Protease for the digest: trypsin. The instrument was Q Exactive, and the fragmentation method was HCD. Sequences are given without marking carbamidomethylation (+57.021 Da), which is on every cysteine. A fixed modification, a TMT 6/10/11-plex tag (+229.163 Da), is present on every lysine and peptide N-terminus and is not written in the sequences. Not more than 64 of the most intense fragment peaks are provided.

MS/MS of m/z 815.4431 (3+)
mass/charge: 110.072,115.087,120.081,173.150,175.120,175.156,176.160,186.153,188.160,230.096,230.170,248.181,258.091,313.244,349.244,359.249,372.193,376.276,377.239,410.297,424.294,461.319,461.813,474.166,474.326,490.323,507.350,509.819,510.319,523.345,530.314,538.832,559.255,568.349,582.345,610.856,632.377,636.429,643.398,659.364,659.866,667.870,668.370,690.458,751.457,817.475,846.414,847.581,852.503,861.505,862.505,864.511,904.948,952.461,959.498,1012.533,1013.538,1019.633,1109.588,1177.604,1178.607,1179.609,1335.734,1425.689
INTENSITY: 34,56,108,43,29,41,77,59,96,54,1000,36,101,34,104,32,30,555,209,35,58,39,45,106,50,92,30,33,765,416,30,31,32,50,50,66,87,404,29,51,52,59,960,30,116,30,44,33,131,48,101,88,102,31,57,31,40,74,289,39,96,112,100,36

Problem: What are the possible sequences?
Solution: FLKGDGSGDPCTDLFK
Reliability: 99%

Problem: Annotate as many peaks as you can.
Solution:
y1	376.276
y2	523.345
y3	636.429
y4	751.457
y5	852.503
y6	1012.533
y7	1109.588
y11	1425.689
b1	377.239
b2	490.323
b3	847.581
b3++	424.294
b5	1019.633
b5++	510.319
b6++	538.832
b7++	582.345
b8++	610.856
b9	1335.734
b9++	668.370
b13++	904.948
y1-NH3	359.249
b6-NH3++	530.314
b9-H2O++	659.364
a1	349.244
int PC-CO	230.096
int PC	258.091
int DPCT	474.166
int LKGD	643.398
Imm-F	120.081
cleaved tag	230.170
b9-H2O++ iso1	659.866